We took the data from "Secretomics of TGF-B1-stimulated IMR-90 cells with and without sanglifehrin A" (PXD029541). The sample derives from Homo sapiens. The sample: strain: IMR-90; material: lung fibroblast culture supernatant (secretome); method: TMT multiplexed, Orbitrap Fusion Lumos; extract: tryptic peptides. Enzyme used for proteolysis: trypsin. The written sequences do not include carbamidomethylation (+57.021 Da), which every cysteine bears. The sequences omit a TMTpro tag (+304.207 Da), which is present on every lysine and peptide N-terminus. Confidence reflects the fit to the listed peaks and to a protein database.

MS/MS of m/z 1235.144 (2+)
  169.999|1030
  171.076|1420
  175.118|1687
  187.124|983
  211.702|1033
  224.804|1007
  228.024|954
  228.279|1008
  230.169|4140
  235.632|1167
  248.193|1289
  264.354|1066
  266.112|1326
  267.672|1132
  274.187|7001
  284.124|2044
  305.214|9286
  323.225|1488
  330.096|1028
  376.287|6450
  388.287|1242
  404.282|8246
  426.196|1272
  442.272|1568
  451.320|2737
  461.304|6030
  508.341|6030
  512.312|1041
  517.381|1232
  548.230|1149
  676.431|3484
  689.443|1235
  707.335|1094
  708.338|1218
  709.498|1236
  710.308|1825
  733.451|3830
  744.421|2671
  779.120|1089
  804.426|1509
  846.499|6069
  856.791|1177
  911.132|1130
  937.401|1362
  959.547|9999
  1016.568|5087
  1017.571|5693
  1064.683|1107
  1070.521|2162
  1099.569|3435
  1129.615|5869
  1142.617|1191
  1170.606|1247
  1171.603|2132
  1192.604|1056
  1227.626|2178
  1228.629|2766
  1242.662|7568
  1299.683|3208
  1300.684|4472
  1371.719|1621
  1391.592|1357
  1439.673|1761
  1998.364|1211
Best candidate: VGP[Oxidation]P[Oxidation]GPSGNAGP[Oxidation]P[Oxidation]GP[Oxidation]P[Oxidation]GPAGK
Match confidence: likely
Competing matches: nothing close
Observed mass: 2468.273 Da
Assigned peaks:
- internal GP[Oxidation], 171.076
- internal GP[Oxidation]P[Oxidation], 284.124
- cleaved tag, 305.214
- a1, 376.287
- b1, 404.282
- y1, 451.320
- b2, 461.304
- y2, 508.341
- y4, 676.431
- y5, 733.451
- b5, 744.421
- y6, 846.499
- y7, 959.547
- y8, 1016.568
- y8+i, 1017.571
- b9, 1099.569
- y9, 1129.615
- a10, 1142.617
- b10, 1170.606
- b11, 1227.626
- b11+i, 1228.629
- y10, 1242.662
- y11, 1299.683
- y11+i, 1300.684